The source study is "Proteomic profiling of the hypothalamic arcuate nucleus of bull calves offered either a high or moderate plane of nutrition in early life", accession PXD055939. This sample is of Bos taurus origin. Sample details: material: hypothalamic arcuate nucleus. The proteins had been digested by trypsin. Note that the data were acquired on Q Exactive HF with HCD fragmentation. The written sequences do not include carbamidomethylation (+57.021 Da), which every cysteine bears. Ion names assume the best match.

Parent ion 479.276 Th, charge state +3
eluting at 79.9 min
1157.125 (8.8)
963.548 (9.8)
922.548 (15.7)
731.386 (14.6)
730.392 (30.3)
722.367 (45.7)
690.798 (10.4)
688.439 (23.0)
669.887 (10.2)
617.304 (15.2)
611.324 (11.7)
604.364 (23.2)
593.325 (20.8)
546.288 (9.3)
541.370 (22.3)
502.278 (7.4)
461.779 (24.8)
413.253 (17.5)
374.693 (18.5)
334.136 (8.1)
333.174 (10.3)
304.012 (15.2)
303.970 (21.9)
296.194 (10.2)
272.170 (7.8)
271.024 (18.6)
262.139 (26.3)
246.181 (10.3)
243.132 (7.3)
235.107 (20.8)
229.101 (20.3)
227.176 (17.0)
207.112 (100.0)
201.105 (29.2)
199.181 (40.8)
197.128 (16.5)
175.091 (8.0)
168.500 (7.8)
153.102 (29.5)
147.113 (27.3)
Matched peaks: 147.113 (y1+ +K), 246.181 (y2+ +V), 541.370 (y5+ +PVV), 688.439 (y6+ +F), 413.253 (y7++ +H), 922.548 (y8+ +P), 461.779 (y8++), 604.364 (y11++ +LTA), 669.887 (y12++ +M), 229.101 (b2+ +PM), 611.324 (b6+), 374.693 (b7++ +H), 546.288 (b10++ +FPV), 201.105 (a2+), 296.194 (PVV internal)
Best hit: PMLTAPHFPVVVK [99%]
Elemental formula: C69H110N16O15S | Calculated mass: 1434.8057 Da | Intensity explained: 35% | Backbone bonds with an ion: 9 of 12 | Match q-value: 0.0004 | Taxon: Bos taurus | Observed mass: 1434.806 Da | Residues whose order the peaks leave open: L3-A5, P9-V10